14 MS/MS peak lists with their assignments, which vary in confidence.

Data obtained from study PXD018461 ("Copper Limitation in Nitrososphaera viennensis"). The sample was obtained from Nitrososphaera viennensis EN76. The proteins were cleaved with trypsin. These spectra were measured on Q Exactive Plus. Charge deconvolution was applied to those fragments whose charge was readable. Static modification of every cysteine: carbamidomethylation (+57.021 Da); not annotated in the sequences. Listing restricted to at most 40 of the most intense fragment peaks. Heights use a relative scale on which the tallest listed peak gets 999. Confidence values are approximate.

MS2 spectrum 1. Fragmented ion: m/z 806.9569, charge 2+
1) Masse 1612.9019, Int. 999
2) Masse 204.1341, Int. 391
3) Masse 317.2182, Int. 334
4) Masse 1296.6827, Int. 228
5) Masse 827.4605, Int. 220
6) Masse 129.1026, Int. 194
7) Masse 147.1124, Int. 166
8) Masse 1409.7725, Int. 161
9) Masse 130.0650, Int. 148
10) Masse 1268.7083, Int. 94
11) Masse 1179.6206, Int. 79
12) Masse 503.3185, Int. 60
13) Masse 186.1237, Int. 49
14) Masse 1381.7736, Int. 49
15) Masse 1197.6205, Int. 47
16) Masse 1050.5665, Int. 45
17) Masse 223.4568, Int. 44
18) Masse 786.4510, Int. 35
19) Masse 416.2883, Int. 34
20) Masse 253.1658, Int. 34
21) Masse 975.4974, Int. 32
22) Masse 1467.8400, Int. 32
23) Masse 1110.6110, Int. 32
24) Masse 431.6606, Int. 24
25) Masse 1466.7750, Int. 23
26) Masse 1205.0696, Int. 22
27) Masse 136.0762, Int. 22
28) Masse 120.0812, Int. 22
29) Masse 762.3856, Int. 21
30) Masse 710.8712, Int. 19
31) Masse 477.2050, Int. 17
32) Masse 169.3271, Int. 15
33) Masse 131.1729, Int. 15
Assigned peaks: y1-18 at 129.1026 | y1 at 147.1124 | y2-18 at 186.1237 | y2 at 204.1341 | b2-17 at 253.1658 | y3 at 317.2182 | y4 at 416.2883 | y5 at 503.3185 | y7 at 786.4510 | b7 at 827.4605 | b10-18 at 1179.6206 | b10 at 1197.6205 | b11 at 1296.6827 | a12 at 1381.7736 | b12 at 1409.7725 | prec at 1612.9019
Putative IDs:
1) LRVLSEEPWSVLGK 90%
Modified residues: none | Calculated monoisotopic mass: 1611.8984 Da | Matched intensity: 83% | Bonds covered: 6 of 13 | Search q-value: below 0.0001 | Protein match: Uncharacterized protein (NVIE_010770, A0A060HF91) | Residues: 338-351 | Organism: Nitrososphaera viennensis

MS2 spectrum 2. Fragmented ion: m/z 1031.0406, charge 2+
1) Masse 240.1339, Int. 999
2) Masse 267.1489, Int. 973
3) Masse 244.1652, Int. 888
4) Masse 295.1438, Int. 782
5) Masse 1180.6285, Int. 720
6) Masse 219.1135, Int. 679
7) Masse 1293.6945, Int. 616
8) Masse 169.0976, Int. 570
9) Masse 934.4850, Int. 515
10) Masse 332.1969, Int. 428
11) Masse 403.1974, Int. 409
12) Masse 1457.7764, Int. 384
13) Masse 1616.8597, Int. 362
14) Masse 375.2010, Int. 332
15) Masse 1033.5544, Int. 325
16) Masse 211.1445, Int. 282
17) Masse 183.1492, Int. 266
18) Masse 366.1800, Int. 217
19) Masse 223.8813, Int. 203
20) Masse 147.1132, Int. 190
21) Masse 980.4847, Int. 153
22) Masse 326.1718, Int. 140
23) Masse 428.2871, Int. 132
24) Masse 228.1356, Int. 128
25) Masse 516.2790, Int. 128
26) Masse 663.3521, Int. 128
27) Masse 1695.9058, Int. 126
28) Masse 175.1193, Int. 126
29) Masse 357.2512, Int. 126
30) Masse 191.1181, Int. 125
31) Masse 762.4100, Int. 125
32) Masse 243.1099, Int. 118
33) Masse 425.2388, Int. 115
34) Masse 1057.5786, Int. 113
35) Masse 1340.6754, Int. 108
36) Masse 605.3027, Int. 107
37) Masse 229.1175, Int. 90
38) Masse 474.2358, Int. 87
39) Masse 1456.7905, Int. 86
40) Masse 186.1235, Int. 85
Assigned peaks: y1 at 147.1132 | int AP at 169.0976 | int LP-28 at 183.1492 | int FA-28 at 191.1181 | int LP at 211.1445 | int FA at 219.1135 | int DL at 229.1175 | int APA at 240.1339 | y2 at 244.1652 | a2 at 267.1489 | b2 at 295.1438 | y3 at 357.2512 | b3 at 366.1800 | int PAAY at 403.1974 | y4 at 428.2871 | int PAAYL at 516.2790 | b6 at 605.3027 | int PAAYLF at 663.3521 | y8 at 934.4850 | y9 at 1033.5544 | y10 at 1180.6285 | y11 at 1293.6945 | y12 at 1456.7905 | y15 at 1695.9058
Putative IDs:
1) FFAPAAYLFVYDLDALPK 99%
Modified residues: none | Calculated monoisotopic mass: 2060.0659 Da | Matched intensity: 76% | Bonds covered: 11 of 17 | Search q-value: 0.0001 | Protein match: HTH arsR-type domain-containing protein (NVIE_019100, A0A060HSM6) | Residues: 84-101 | Organism: Nitrososphaera viennensis

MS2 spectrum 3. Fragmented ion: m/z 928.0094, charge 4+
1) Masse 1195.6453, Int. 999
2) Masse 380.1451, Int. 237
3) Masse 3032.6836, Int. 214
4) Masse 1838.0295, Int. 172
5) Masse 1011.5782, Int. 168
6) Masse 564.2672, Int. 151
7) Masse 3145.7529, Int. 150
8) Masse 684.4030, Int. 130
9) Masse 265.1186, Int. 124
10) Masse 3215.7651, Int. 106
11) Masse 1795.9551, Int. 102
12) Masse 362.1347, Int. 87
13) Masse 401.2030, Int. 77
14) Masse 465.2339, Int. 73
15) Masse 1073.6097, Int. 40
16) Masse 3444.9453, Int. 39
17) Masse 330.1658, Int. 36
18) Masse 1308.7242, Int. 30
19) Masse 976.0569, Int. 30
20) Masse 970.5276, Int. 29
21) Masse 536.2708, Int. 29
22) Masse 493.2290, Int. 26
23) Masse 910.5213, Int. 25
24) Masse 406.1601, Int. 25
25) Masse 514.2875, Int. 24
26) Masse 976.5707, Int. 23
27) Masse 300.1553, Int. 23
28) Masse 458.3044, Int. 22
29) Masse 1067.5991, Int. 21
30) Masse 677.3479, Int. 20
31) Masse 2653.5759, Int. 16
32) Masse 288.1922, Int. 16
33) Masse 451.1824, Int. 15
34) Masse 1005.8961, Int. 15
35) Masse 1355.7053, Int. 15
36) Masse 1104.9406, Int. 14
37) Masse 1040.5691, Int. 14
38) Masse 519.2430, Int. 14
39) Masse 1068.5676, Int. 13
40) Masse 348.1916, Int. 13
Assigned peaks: b2 at 265.1186 | int DLA at 300.1553 | int TDL at 330.1658 | b3-18 at 362.1347 | b3 at 380.1451 | int TDLA at 401.2030 | y4 at 458.3044 | a4 at 465.2339 | b4 at 493.2290 | a5 at 536.2708 | b5 at 564.2672 | b6 at 677.3479 | y6 at 684.4030 | y9 at 970.5276 | y28^3 at 1011.5782 | y19^2 at 1040.5691 | y11 at 1195.6453 | y12 at 1308.7242 | y28 at 3032.6836 | y29 at 3145.7529 | y32 at 3444.9453
Putative IDs:
1) YTDLALGTEVRVPTLDGTEKLKIPQGTQPEGLLR 90%
Modified residues: none | Calculated monoisotopic mass: 3708.0098 Da | Matched intensity: 79% | Bonds covered: 11 of 33 | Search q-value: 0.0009 | Protein match: Chaperone protein DnaJ (dnaJ-2, A0A060HJC0) | Residues: 291-324 | Organism: Nitrososphaera viennensis

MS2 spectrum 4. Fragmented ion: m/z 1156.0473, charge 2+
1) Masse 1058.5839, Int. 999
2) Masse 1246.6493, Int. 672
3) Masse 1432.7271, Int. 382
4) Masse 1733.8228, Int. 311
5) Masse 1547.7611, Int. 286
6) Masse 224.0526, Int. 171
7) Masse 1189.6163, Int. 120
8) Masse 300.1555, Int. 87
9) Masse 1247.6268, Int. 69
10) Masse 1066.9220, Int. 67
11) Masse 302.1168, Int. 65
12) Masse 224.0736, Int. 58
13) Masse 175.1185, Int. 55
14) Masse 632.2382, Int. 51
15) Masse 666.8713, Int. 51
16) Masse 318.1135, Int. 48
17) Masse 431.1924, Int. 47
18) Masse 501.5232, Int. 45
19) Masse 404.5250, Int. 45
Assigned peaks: y1 at 175.1185 | b3 at 300.1555 | int GEM at 318.1135 | b4 at 431.1924 | y10 at 1058.5839 | y11 at 1189.6163 | y12 at 1246.6493 | y13 at 1432.7271 | y14 at 1547.7611 | y15 at 1733.8228
Putative IDs:
1) LGEMFWDWGMPTAASLIETR 90%
Modified residues: none | Calculated monoisotopic mass: 2310.0813 Da | Matched intensity: 83% | Bonds covered: 9 of 19 | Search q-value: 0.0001 | Protein match: Isopentenyl-diphosphate delta-isomerase (fni, A0A060HHI3) | Residues: 252-271 | Organism: Nitrososphaera viennensis

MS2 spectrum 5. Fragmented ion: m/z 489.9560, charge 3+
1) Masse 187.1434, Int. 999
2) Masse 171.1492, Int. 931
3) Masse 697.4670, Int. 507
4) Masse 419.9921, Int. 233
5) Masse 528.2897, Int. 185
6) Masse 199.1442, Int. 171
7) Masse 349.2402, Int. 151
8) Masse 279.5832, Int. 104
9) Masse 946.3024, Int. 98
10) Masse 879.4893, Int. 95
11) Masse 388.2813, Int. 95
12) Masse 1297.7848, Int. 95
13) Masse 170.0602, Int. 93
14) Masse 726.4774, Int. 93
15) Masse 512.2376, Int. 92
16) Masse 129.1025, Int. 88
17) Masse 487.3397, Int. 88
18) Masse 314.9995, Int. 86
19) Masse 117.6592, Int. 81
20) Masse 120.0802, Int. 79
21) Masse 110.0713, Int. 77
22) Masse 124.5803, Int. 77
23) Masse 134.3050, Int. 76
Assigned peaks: a2 at 171.1492 | b2 at 199.1442 | y6^2 at 349.2402 | y4 at 487.3397 | y9^2 at 528.2897 | y6 at 697.4670
Putative IDs:
1) VVTIENDPLKIAR 90%
Modified residues: none | Calculated monoisotopic mass: 1466.8457 Da | Matched intensity: 44% | Bonds covered: 4 of 12 | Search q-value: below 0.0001 | Protein match: Putative O-methyltransferase (NVIE_021230, A0A060HMK3) | Residues: 84-96 | Organism: Nitrososphaera viennensis

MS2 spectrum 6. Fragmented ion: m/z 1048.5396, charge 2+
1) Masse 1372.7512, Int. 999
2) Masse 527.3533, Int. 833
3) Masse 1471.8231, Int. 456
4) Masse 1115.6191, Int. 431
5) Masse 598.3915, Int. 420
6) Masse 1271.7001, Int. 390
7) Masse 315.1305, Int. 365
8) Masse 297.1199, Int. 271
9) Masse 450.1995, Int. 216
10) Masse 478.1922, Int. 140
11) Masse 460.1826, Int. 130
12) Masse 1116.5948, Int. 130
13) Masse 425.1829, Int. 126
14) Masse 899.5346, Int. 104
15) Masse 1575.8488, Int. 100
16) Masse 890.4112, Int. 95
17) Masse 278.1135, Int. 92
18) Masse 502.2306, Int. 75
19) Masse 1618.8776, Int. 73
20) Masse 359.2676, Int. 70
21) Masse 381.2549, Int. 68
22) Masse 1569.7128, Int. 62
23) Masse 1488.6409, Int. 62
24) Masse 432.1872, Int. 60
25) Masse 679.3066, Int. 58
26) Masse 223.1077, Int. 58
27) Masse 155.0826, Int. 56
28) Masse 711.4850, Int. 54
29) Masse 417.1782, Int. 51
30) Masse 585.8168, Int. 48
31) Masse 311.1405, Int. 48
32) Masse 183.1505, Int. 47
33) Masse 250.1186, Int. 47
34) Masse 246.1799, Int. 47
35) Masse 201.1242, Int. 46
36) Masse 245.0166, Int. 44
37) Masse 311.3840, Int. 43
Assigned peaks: int VT at 201.1242 | y2 at 246.1799 | int NY-28 at 250.1186 | int NY at 278.1135 | b3-18 at 297.1199 | int YF at 311.1405 | b3 at 315.1305 | y3 at 359.2676 | int NYF at 425.1829 | a4 at 450.1995 | b4-18 at 460.1826 | b4 at 478.1922 | y5 at 527.3533 | y6 at 598.3915 | y7 at 711.4850 | y9 at 899.5346 | y11 at 1115.6191 | y13 at 1271.7001 | y14 at 1372.7512 | y15 at 1471.8231 | b15 at 1569.7128 | y16 at 1618.8776
Putative IDs:
1) EANYFVTGVSEGMIAPALVK 99%
Modified residues: none | Calculated monoisotopic mass: 2095.0660 Da | Matched intensity: 84% | Bonds covered: 12 of 19 | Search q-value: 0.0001 | Protein match: Putative molybdopterin binding protein (NVIE_021140, A0A060HSC6) | Residues: 183-202 | Organism: Nitrososphaera viennensis

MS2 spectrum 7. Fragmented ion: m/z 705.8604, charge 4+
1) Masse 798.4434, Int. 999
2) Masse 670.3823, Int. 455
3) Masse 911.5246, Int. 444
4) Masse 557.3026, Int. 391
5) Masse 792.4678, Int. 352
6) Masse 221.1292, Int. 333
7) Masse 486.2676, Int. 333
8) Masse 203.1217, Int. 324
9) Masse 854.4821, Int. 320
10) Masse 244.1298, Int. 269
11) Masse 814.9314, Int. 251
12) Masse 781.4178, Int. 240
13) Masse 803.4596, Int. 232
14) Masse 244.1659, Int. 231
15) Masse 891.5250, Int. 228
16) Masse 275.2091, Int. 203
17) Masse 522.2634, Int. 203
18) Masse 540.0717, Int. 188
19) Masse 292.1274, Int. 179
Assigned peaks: b3 at 244.1298 | y2 at 275.2091 | y7 at 792.4678 | y14^2 at 814.9314 | y8 at 891.5250
Putative IDs:
1) SGVTTFDAWQVHDDLEKVADFLAKK 60%

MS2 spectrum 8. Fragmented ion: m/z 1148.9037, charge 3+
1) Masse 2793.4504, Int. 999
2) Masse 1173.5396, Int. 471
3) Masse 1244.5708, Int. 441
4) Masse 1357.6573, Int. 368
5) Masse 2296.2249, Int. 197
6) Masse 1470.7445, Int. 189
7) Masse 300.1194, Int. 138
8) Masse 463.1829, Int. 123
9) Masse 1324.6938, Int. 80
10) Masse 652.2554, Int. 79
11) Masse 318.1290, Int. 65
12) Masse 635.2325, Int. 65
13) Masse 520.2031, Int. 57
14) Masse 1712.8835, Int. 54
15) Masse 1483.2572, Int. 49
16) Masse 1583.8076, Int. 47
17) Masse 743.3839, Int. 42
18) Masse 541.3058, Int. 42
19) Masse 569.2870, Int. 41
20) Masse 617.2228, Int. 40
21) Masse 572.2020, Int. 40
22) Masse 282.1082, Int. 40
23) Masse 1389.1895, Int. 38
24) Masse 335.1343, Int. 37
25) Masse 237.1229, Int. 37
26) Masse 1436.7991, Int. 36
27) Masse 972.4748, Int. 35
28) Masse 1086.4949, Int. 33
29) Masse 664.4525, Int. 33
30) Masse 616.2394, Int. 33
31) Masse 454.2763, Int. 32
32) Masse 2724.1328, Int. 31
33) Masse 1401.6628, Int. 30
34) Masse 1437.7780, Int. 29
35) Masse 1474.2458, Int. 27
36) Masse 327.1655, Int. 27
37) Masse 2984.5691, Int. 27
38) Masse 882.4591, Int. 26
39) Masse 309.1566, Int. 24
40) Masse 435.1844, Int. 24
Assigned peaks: b3-18 at 300.1194 | int PQT-18 at 309.1566 | b3 at 318.1290 | int PQT at 327.1655 | int YGN at 335.1343 | y4 at 454.2763 | b4-18 at 463.1829 | b5-18 at 520.2031 | y5 at 541.3058 | b6-17 at 635.2325 | b6 at 652.2554 | y7 at 743.3839 | y9 at 972.4748 | y10 at 1086.4949 | y11 at 1173.5396 | y12 at 1244.5708 | y13 at 1357.6573 | y14 at 1470.7445 | y28-17^2 at 1474.2458 | y15 at 1583.8076 | y16 at 1712.8835 | y26 at 2793.4504
Putative IDs:
1) ESTYGNPQTIEEALAKEIILASNNDMASHAVK 90%
Modified residues: none | Calculated monoisotopic mass: 3443.6879 Da | Matched intensity: 80% | Bonds covered: 13 of 31 | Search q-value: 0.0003 | Protein match: Small ribosomal subunit protein uS7 (rps7, A0A060HG35) | Residues: 157-188 | Organism: Nitrososphaera viennensis

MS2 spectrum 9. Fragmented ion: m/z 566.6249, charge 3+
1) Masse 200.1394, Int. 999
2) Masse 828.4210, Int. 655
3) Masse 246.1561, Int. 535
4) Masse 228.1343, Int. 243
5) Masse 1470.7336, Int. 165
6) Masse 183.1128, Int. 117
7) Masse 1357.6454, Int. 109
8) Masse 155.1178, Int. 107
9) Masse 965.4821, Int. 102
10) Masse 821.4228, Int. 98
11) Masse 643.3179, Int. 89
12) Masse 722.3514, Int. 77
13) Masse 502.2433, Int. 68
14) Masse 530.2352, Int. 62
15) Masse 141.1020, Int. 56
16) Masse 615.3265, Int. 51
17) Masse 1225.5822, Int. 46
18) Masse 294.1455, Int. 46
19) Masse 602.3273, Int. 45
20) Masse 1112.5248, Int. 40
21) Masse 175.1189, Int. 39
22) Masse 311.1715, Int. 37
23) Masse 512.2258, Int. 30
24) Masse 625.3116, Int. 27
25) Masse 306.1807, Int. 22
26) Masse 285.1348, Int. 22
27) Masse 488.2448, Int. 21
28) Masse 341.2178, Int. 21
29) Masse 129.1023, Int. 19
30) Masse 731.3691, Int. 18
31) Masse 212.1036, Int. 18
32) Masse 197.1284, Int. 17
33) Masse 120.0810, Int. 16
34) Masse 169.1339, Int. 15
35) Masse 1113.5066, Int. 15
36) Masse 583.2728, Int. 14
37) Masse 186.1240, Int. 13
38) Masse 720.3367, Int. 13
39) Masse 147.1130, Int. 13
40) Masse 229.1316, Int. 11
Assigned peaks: Imm-F at 120.0810 | y1 at 175.1189 | a2 at 200.1394 | b2 at 228.1343 | y2-17 at 229.1316 | y2 at 246.1561 | int FH at 285.1348 | b3 at 341.2178 | int PELAGD at 583.2728 | y6 at 602.3273 | y7 at 731.3691 | y8 at 828.4210 | y9 at 965.4821 | y13 at 1357.6454 | y14 at 1470.7336
Putative IDs:
1) NIIGTSFHPELAGDAR 99%
Modified residues: none | Calculated monoisotopic mass: 1696.8533 Da | Matched intensity: 73% | Bonds covered: 8 of 15 | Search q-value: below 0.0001 | Protein match: Pyridoxal 5'-phosphate synthase subunit PdxT (pdxT, A0A060HQ20) | Residues: 180-195 | Organism: Nitrososphaera viennensis

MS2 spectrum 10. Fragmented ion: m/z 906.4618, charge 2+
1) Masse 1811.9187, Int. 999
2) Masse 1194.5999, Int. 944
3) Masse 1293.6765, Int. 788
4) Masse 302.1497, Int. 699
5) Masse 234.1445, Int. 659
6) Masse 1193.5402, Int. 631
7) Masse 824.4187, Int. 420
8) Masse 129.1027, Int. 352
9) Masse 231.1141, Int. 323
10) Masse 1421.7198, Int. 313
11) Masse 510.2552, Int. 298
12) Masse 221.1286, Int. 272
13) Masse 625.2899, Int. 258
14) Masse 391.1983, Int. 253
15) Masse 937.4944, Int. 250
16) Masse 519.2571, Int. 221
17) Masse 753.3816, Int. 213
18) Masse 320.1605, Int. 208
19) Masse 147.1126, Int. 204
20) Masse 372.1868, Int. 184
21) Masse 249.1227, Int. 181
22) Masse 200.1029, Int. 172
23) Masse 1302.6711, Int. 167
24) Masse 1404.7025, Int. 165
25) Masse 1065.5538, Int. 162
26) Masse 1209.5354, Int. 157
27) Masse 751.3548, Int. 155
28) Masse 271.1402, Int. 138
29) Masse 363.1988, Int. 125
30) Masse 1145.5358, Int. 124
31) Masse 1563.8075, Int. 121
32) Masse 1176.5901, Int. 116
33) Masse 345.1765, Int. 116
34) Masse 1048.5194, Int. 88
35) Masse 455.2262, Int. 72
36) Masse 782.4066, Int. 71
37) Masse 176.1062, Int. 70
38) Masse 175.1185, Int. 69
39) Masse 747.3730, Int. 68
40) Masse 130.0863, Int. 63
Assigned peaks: y1-18 at 129.1027 | y1-17 at 130.0863 | y1 at 147.1126 | int AQ at 200.1029 | a2 at 221.1286 | b2-18 at 231.1141 | y2 at 234.1445 | b2 at 249.1227 | int AAQ at 271.1402 | b3-18 at 302.1497 | b3 at 320.1605 | y3-18 at 345.1765 | int TAAQ at 372.1868 | b4 at 391.1983 | y4 at 510.2552 | b5 at 519.2571 | y5 at 625.2899 | b7 at 747.3730 | y6 at 753.3816 | y14^2 at 782.4066 | y7 at 824.4187 | y8 at 937.4944 | y9-17 at 1048.5194 | y9 at 1065.5538 | y10-18 at 1176.5901 | y10 at 1194.5999 | y11 at 1293.6765 | b12 at 1302.6711 | y12-17 at 1404.7025 | y12 at 1421.7198 | y14 at 1563.8075 | prec at 1811.9187
Putative IDs:
1) FTAAQVEQLAKDFESK 99%
Modified residues: none | Calculated monoisotopic mass: 1810.9101 Da | Matched intensity: 87% | Bonds covered: 13 of 15 | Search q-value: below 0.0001 | Protein match: Adenosine 5'-phosphosulfate reductase (NVIE_012560, A0A060HFV9) | Residues: 5-20 | Organism: Nitrososphaera viennensis

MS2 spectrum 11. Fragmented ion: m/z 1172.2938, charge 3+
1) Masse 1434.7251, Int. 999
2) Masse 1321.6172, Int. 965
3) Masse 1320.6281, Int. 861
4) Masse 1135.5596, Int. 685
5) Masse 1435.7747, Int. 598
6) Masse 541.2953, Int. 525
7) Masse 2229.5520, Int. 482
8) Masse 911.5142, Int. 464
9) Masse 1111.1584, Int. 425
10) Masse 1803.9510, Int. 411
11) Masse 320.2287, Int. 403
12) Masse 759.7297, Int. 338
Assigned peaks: b6 at 541.2953 | b9 at 911.5142 | y10 at 1135.5596 | y12 at 1320.6281
Putative IDs:
1) VADLAAKEIYEPLAVKEQIINAATEAACMILR 60%

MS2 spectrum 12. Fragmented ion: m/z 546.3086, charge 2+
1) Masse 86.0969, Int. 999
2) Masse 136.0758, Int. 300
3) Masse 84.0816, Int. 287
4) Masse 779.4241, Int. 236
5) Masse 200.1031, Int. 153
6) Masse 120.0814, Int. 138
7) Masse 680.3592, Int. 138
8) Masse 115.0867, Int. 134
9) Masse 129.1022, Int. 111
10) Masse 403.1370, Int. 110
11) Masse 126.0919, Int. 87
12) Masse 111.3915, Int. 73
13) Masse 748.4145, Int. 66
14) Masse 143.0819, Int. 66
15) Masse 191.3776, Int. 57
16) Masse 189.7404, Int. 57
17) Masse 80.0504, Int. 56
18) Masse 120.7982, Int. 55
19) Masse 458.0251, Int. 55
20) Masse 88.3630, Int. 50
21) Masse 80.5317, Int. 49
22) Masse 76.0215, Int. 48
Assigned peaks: Imm-K-17 at 84.0816 | Imm-L/I at 86.0969 | a2 at 115.0867 | Imm-F at 120.0814 | y1-18 at 129.1022 | b2 at 143.0819 | b3 at 200.1031 | y6 at 680.3592 | y7 at 779.4241
Putative IDs:
1) AAGLVSGFLEK 90%
Modified residues: none | Calculated monoisotopic mass: 1090.6023 Da | Matched intensity: 68% | Bonds covered: 4 of 10 | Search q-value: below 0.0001 | Protein match: Uncharacterized protein (NVIE_022030, A0A060HIR4) | Residues: 336-346 | Organism: Nitrososphaera viennensis

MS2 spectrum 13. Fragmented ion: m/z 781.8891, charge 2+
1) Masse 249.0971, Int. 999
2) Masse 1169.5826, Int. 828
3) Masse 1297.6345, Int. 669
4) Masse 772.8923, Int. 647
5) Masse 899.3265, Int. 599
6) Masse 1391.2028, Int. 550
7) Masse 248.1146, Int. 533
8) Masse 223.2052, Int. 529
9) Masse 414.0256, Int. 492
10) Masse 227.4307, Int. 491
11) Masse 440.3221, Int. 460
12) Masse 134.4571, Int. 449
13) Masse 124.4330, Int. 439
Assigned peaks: b2-18 at 248.1146 | b2-17 at 249.0971 | prec-18^2 at 772.8923 | y9 at 1169.5826 | y11 at 1297.6345
Putative IDs:
1) QHGAFNFIREESK 60%

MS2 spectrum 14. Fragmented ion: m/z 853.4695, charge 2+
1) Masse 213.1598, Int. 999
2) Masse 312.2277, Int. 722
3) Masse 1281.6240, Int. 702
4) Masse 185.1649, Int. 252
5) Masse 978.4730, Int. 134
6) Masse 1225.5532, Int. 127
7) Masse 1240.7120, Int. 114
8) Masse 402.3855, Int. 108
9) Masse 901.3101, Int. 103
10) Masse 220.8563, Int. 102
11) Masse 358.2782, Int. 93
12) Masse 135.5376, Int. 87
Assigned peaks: a2 at 185.1649 | b2 at 213.1598 | b3 at 312.2277 | y9 at 978.4730 | y12 at 1281.6240
Putative IDs:
1) VIVLTTTSSSAKDIDR 90%
Modified residues: none | Calculated monoisotopic mass: 1704.9258 Da | Matched intensity: 79% | Bonds covered: 4 of 15 | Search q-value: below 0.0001 | Protein match: Glucose/ribitol dehydrogenase family protein (sdr-1, A0A060HH82) | Residues: 365-380 | Organism: Nitrososphaera viennensis